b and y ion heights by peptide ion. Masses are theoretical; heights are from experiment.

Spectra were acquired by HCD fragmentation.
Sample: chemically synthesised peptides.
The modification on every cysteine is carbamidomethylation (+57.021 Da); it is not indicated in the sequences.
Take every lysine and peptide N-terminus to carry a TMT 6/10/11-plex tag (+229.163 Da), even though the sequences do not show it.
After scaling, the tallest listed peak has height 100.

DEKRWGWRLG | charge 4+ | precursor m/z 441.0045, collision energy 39
189.1234	16.0 (y_2)
329.8711	24.0 (b_4 3+)
345.1971	92.0 (b_1)
410.9047	13.0 (b_6 3+)
416.2525	55.0 (b_3 2+)
429.9261	41.0 (y_8 3+)
465.7565	5.0 (y_7 2+)
472.9311	71.0 (b_7 3+)
474.2397	41.0 (b_2)
494.3030	7.0 (b_4 2+)
524.9648	4.0 (b_8 3+)
531.3038	32.0 (y_4)
588.3253	100.0 (y_5)
615.8534	6.0 (b_6 2+)
708.9067	8.0 (y_9 2+)
774.4045	54.0 (y_6)

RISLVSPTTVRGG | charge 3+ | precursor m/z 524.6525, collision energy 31
133.0608	8.3 (y_2)
193.6393	5.6 (b_1 2+)
289.1619	2.8 (y_3)
293.6974	16.7 (b_3 2+)
344.1928	86.1 (y_7 2+)
350.2394	25.0 (b_4 2+)
386.2713	16.7 (b_1)
387.7089	27.8 (y_8 2+)
399.7736	58.3 (b_5 2+)
443.2896	100.0 (b_6 2+)
489.2780	22.2 (y_5)
491.8160	2.8 (b_7 2+)
542.3398	19.4 (b_8 2+)
590.3256	33.3 (y_6)
592.8636	27.8 (b_9 2+)
642.3979	8.3 (b_10 2+)
687.3784	77.8 (y_7)
699.4715	8.3 (b_4)
774.4105	41.7 (y_8)
798.5399	11.1 (b_5)
873.4789	8.3 (y_9)
885.5719	11.1 (b_6)

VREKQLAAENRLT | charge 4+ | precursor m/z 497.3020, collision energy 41
120.0655	24.1 (y_1)
233.1496	9.3 (y_2)
243.1735	14.8 (b_2 2+)
307.6948	7.4 (b_3 2+)
324.5516	5.6 (b_4 3+)
329.2386	20.4 (b_1)
367.2378	37.0 (b_5 3+)
404.9325	18.5 (b_6 3+)
428.6115	57.4 (b_7 3+)
452.2906	53.7 (b_8 3+)
486.3238	90.7 (b_4 2+)
495.3047	87.1 (b_9 3+)
503.2936	64.8 (y_4)
533.3190	98.1 (b_10 3+)
550.3530	20.4 (b_5 2+)
606.8951	14.8 (b_6 2+)
632.3362	40.7 (y_5)
642.4136	33.3 (b_7 2+)
677.9322	14.8 (b_8 2+)
703.3734	100.0 (y_6)
742.4535	27.8 (b_9 2+)
751.4304	13.0 (y_11 2+)
774.4105	74.1 (y_7)
799.4749	24.1 (b_10 2+)
887.4945	22.2 (y_8)

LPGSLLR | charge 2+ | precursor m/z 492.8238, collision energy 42
175.1190	100.0 (y_1)
288.2030	7.0 (y_2)
321.7003	3.0 (y_6 2+)
343.2543	77.0 (b_1)
401.2871	4.0 (y_3)
488.3191	4.0 (y_4)
497.3285	11.0 (b_3)
545.3406	8.0 (y_5)
584.3605	56.0 (b_4)
642.3933	78.0 (y_6)
697.4446	22.0 (b_5)

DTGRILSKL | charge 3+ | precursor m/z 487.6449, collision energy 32
330.1873	50.0 (b_4 2+)
345.1971	41.7 (b_1)
489.3598	25.0 (y_2)
558.8687	100.0 (y_8 2+)
576.3918	58.3 (y_3)
689.4759	25.0 (y_4)
802.5599	16.7 (y_5)

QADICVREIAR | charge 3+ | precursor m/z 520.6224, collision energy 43
175.1190	54.0 (y_1)
246.1561	8.0 (y_2)
322.6956	2.0 (y_5 2+)
358.2288	22.0 (b_1)
359.2401	19.0 (y_3)
372.2298	5.0 (y_6 2+)
429.2659	17.0 (b_2)
452.2451	5.0 (y_7 2+)
488.2827	18.0 (y_4)
508.7871	61.0 (y_8 2+)
536.7922	10.0 (b_7 2+)
544.2928	100.0 (b_3)
566.3006	3.0 (y_9 2+)
601.3135	14.0 (b_8 2+)
601.8192	14.0 (y_10 2+)
657.3769	18.0 (b_4)
657.8555	7.0 (b_9 2+)
693.3741	6.0 (b_10 2+)
817.4075	6.0 (b_5)
916.4760	1.0 (b_6)
1202.6310	1.0 (y_10)

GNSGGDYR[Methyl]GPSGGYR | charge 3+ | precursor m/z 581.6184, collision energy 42
175.1190	20.0 (y_1)
287.1917	5.0 (b_1)
318.6586	2.0 (y_6 2+)
338.1823	1.0 (y_2)
395.2037	2.0 (y_3)
401.2346	7.0 (b_2)
432.2278	3.0 (y_8 2+)
452.2252	4.0 (y_4)
488.2666	4.0 (b_3)
513.7594	100.0 (y_9 2+)
525.7619	3.0 (b_8 2+)
539.2573	7.0 (y_5)
545.2881	4.0 (b_4)
554.2726	2.0 (b_9 2+)
602.3096	8.0 (b_5)
636.3100	13.0 (y_6)
671.8104	2.0 (y_13 2+)
674.8258	2.0 (b_12 2+)
693.3315	36.0 (y_7)
703.3365	11.0 (b_13 2+)
717.3365	70.0 (b_6)
784.8682	4.0 (b_14 2+)
880.3998	3.0 (b_7)

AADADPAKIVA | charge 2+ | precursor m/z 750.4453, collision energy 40
301.2073	32.0 (b_1)
302.2074	5.0 (y_3)
372.2444	15.0 (b_2)
487.2714	58.0 (b_3)
558.3085	12.0 (b_4)
599.8452	37.0 (b_8 2+)
600.3453	31.0 (y_10 2+)
656.3873	11.0 (b_9 2+)
659.4653	8.0 (y_4)
673.3354	100.0 (b_5)
705.9215	4.0 (b_10 2+)
730.5024	3.0 (y_5)
770.3882	3.0 (b_6)
827.5552	39.0 (y_6)
841.4253	6.0 (b_7)
942.5822	2.0 (y_7)
1128.6462	2.0 (y_9)
1199.6833	1.0 (y_10)

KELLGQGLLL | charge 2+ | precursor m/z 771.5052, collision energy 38
245.1860	9.0 (y_2)
500.3338	9.0 (b_5 2+)
564.3631	32.0 (b_6 2+)
587.4281	2.0 (b_1)
592.8738	100.0 (b_7 2+)
649.4158	35.0 (b_8 2+)
705.9579	7.0 (b_9 2+)
716.4707	3.0 (b_2)
829.5547	3.0 (b_3)
942.6389	3.0 (b_4)
999.6603	2.0 (b_5)
1127.7189	2.0 (b_6)
1184.7404	3.0 (b_7)
1297.8243	1.0 (b_8)

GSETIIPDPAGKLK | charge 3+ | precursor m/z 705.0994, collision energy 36
287.1917	1.0 (b_1)
374.2237	2.0 (b_2)
376.2757	5.0 (y_1)
452.3232	4.0 (y_4 2+)
487.8418	2.0 (y_5 2+)
489.3598	3.0 (y_2)
503.2663	4.0 (b_3)
536.3682	100.0 (y_6 2+)
604.3140	9.0 (b_4)
642.4080	7.0 (y_8 2+)
698.9500	1.0 (y_9 2+)
717.3980	13.0 (b_5)
830.4821	8.0 (b_6)
903.6392	1.0 (y_4)
1042.5618	9.0 (b_8)
1071.7290	3.0 (y_6)
1283.8087	1.0 (y_8)

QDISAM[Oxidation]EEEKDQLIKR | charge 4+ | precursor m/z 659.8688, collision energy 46
175.1190	34.0 (y_1)
266.6920	1.0 (y_2 2+)
323.2341	3.0 (y_3 2+)
358.2288	27.0 (b_1)
379.7761	2.0 (y_4 2+)
443.8054	39.0 (y_5 2+)
453.6343	3.0 (y_7 3+)
473.2557	100.0 (b_2)
496.6485	2.0 (y_8 3+)
501.3189	2.0 (y_6 2+)
532.3768	4.0 (y_2)
539.6627	2.0 (y_9 3+)
582.6769	1.0 (y_10 3+)
586.3398	26.0 (b_3)
645.4609	2.0 (y_3)
673.3718	28.0 (b_4)
679.9478	2.0 (y_7 2+)
744.4089	18.0 (b_5)
758.5450	2.0 (y_4)
808.9904	2.0 (y_9 2+)
873.5117	3.0 (y_10 2+)
886.6036	13.0 (y_5)
1001.6305	4.0 (y_6)

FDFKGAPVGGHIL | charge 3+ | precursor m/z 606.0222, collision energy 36
245.1860	4.0 (y_2)
377.2386	1.0 (b_1)
382.2449	2.0 (y_3)
492.2656	6.0 (b_2)
498.7996	2.0 (b_4 2+)
527.3103	5.0 (b_5 2+)
562.8289	31.0 (b_6 2+)
611.3552	3.0 (b_7 2+)
660.8895	12.0 (b_8 2+)
689.4002	19.0 (b_9 2+)
717.9109	100.0 (b_10 2+)
786.4404	8.0 (b_11 2+)
1124.6505	1.0 (b_6)

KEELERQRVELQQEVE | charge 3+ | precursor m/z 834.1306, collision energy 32
148.0604	16.7 (y_1)
247.1288	12.5 (y_2)
294.2177	4.2 (b_1 2+)
358.7390	14.6 (b_2 2+)
423.2603	31.2 (b_3 2+)
479.8023	12.5 (b_4 2+)
587.4281	10.4 (b_1)
622.3741	8.3 (b_6 2+)
707.3759	12.5 (y_11 2+)
716.4707	14.6 (b_2)
764.4540	6.2 (b_8 2+)
828.4392	100.0 (y_13 2+)
845.5133	22.9 (b_3)
892.9605	6.2 (y_14 2+)
1087.6399	6.2 (b_5)

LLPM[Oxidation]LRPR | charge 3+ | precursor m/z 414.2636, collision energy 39
175.1190	19.0 (y_1)
214.6400	2.0 (y_3 2+)
271.1821	21.0 (y_4 2+)
272.1717	29.0 (y_2)
343.2543	74.0 (b_1)
428.2728	2.0 (y_3)
449.7682	2.0 (y_7 2+)
456.3383	100.0 (b_2)
541.3569	3.0 (y_4)
553.3911	2.0 (b_3)
700.4265	1.0 (b_4)
785.4451	1.0 (y_6)